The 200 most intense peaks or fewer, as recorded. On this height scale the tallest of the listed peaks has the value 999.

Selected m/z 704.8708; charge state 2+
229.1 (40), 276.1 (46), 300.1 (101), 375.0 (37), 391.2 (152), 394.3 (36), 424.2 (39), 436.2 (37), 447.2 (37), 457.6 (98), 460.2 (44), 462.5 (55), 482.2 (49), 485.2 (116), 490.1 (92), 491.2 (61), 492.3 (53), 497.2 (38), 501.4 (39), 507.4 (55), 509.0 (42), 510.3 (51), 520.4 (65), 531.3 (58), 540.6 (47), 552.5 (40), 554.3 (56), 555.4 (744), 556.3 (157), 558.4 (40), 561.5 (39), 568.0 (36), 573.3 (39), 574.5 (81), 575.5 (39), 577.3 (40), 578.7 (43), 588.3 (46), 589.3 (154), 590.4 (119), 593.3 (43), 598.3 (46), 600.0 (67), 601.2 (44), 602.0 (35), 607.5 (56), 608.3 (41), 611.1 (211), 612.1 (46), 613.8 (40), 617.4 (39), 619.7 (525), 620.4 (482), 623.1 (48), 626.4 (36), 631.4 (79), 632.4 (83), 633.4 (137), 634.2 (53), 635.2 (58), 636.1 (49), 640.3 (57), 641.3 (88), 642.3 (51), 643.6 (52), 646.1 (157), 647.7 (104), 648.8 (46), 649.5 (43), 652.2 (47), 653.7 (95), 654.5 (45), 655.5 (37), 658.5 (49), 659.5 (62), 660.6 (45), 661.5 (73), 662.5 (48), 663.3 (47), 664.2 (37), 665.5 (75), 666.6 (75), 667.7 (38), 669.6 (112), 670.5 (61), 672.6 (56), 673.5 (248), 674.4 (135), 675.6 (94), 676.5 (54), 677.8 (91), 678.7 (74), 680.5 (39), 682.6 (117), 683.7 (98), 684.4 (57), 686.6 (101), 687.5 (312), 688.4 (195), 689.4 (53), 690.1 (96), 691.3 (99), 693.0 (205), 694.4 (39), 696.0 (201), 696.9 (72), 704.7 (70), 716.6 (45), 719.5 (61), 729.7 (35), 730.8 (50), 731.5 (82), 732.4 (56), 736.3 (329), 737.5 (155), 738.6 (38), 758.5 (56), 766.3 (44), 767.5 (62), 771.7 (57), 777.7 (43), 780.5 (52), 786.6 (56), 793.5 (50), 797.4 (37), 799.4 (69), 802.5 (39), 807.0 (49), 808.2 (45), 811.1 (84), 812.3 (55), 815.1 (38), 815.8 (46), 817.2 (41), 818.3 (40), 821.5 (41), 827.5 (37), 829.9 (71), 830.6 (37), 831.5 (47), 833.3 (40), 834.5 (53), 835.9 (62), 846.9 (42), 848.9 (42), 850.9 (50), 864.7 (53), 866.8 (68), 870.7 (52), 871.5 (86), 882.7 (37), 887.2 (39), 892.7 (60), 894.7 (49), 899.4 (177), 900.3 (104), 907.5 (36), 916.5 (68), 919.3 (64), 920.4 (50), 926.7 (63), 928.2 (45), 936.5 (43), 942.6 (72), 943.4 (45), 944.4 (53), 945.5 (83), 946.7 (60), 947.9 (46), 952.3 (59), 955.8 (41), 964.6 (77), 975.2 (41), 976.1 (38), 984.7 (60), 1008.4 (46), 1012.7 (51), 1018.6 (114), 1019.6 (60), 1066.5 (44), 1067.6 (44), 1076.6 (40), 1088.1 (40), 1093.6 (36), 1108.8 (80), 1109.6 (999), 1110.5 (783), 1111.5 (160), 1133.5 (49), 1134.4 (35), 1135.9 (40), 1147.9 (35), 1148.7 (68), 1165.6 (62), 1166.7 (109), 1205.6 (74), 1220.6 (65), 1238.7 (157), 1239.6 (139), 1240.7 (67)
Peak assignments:
mz,ion
276.1,y2
391.2,y3
490.1,y4
589.3,y5
736.3,y6
899.4,y7
1109.6,y9
555.4,y9++
1238.7,y10
619.7,y10++
669.6,y11++
300.1,b3
510.3,b5
1018.6,b9
1220.6,y10-H2O
696.0,parent-H2O++
737.5,y6 iso1
900.3,y7 iso1
1019.6,b9 iso1
1110.5,y9 iso1
1239.6,y10 iso1
Candidate: AVEPLYFVVDEK
Confidence: very strong
Mods: none; Error: -1.1 ppm; Share of listed intensity explained: 31%; Residues whose order the peaks leave open: P4-L5, E11-K12

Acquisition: Protein digestion was performed with trypsin. Instrument and fragmentation method: LTQ Orbitrap Velos, CID. Low-resolution MS/MS; allow 0.5 m/z on fragment masses.